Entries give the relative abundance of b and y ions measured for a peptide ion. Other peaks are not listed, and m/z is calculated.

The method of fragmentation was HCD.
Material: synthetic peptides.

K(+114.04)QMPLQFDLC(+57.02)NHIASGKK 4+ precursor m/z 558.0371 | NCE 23
```text
147.113(3) y1
300.152(12) b4^2
356.694(9) b5^2
371.204(5) b2
419.261(1) y4
420.723(15) b6^2
427.746(2) y8^2
463.903(8) y12^3
490.298(2) y5
494.258(4) b7^2
502.244(20) b3
506.589(5) y13^3
507.761(5) y9^2
544.284(4) y14^3
564.303(12) y10^2
576.635(6) y15^3
599.297(12) b4
620.315(4) y16^3
621.817(28) y11^2
695.351(100) y12^2
712.381(23) b5
759.380(26) y13^2
815.922(3) y14^2
840.440(10) b6
864.448(2) y15^2
```

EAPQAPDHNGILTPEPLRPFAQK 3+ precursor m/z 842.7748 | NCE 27
```text
147.113(8) y1
201.087(4) b2
426.198(8) b4
478.787(21) y8^2
497.235(25) b5
565.765(4) b11^2
590.330(4) y5
591.835(71) y10^2
622.307(8) b12^2
642.359(21) y11^2
672.831(12) b13^2
698.901(8) y12^2
834.405(8) b16^2
909.505(8) y16^2
956.568(25) y8
1015.545(100) y18^2
1051.063(29) y19^2
1091.058(4) b20^2
1115.092(4) y20^2
1126.577(4) b21^2
1130.522(8) b11
1163.619(25) y21^2
1182.663(58) y10
1190.606(8) b22^2
1243.607(4) b12
1283.711(12) y11
1344.654(12) b13
1396.795(8) y12
```

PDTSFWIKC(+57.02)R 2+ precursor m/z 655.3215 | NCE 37
```text
175.119(32) y1
213.087(81) b2
314.135(31) b3
335.150(25) y2
381.708(6) y5^2
401.167(9) b4
455.242(7) y6^2
463.245(51) y3
498.758(5) y7^2
548.235(5) b5
549.282(7) y8^2
576.329(63) y4
606.795(4) y9^2
734.314(4) b6
762.408(100) y5
909.476(56) y6
996.508(47) y7
1097.556(48) y8
1212.583(47) y9
```

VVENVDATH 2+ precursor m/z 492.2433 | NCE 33
```text
156.077(100) y1
199.144(70) b2
257.124(66) y2
271.632(2) y5^2
328.162(39) y3
442.230(6) b4
442.709(2) y8^2
443.188(65) y4
541.298(1) b5
542.257(27) y5
656.300(44) y6
785.342(82) y7
884.411(16) y8
```

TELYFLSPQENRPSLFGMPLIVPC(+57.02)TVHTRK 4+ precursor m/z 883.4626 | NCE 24
```text
231.098(52) b2
344.182(48) b3
499.764(19) y8^2
507.245(19) b4
549.298(5) y9^2
654.313(14) b5
710.908(19) y12^2
767.397(14) b6
854.429(14) b7
893.140(71) y23^3
922.151(100) y24^3
959.846(43) y25^3
990.497(5) b17^2
998.520(43) y8
1008.869(62) y26^3
1063.223(33) y27^3
1097.588(14) y9
1100.918(14) y28^3
```

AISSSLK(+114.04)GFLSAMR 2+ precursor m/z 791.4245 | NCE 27
```text
175.119(10) y1
185.128(12) b2
272.160(8) b3
306.159(6) y2
377.197(9) y3
446.225(7) b5
464.229(32) y4
559.309(6) b6
568.816(9) y9^2
577.313(18) y5
612.332(12) y10^2
655.848(17) y11^2
699.364(67) y12^2
724.381(15) y6
755.906(6) y13^2
781.403(100) y7
801.446(29) b7
858.468(4) b8
1005.536(7) b9
1023.540(52) y8
1118.620(12) b10
1136.625(20) y9
1205.652(7) b11
1223.656(19) y10
1310.688(12) y11
1397.721(22) y12
1407.730(3) b13
```

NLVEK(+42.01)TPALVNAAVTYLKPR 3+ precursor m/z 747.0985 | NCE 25
```text
228.134(31) b2
272.172(6) y2
327.203(32) b3
400.267(2) y3
456.245(5) b4
566.827(2) y10^2
616.362(2) y11^2
626.351(7) b5
672.904(2) y12^2
676.414(2) y5
682.383(2) b13^2
727.398(7) b6
756.948(100) y14^2
777.462(5) y6
807.472(60) y15^2
876.530(5) y7
892.525(40) y16^2
947.567(2) y8
957.046(100) y17^2
1006.581(65) y18^2
1132.647(7) y10
1512.890(4) y14
```

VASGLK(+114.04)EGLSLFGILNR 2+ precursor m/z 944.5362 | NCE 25
```text
175.119(11) y1
289.162(24) y2
402.246(53) y3
515.330(11) y4
572.352(44) y5
670.388(37) b6
719.420(48) y6
730.915(30) y12^2
787.457(11) y13^2
799.431(43) b7
815.967(20) y14^2
832.504(20) y7
859.483(100) y15^2
895.002(16) y16^2
919.536(59) y8
969.536(38) b9
1032.620(10) y9
1056.568(14) b10
1089.641(77) y10
1169.652(18) b11
1218.684(75) y11
1316.721(34) b12
1460.822(24) y12
1486.826(20) b14
```

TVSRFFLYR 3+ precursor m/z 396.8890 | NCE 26
```text
175.119(3) y1
201.123(4) b2
338.182(3) y2
451.266(4) y3
494.772(100) y7^2
544.306(22) y8^2
598.335(2) y4
745.403(2) y5
```

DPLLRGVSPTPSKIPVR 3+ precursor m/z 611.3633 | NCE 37
```text
175.119(23) y1
213.087(10) b2
274.187(1) y2
306.713(3) y5^2
326.171(9) b3
350.229(3) y6^2
371.240(63) y3
376.227(2) b7^2
398.756(39) y7^2
419.743(8) b8^2
439.255(3) b4
449.279(1) y8^2
468.269(4) b9^2
484.324(35) y4
541.322(1) y10^2
595.356(3) b5
612.419(24) y5
652.378(3) b6
697.417(2) y13^2
699.451(45) y6
751.446(8) b7
753.959(5) y14^2
796.504(100) y7
810.501(8) y15^2
838.478(31) b8
897.552(7) y8
994.604(4) y9
1036.579(11) b10
1081.636(1) y10
```

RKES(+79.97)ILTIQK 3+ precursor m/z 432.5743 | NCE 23
```text
147.113(48) y1
207.627(5) b3^2
245.155(5) y4^2
275.171(20) y2
291.126(5) b4^2
301.697(9) y5^2
388.255(21) y3
404.210(7) b6^2
414.246(12) b3
441.738(3) y7^2
454.734(17) b7^2
489.303(100) y4
506.260(3) y8^2
511.276(16) b8^2
575.305(19) b9^2
602.387(69) y5
715.471(9) y6
807.412(8) b6
908.460(4) b7
1021.544(4) b8
```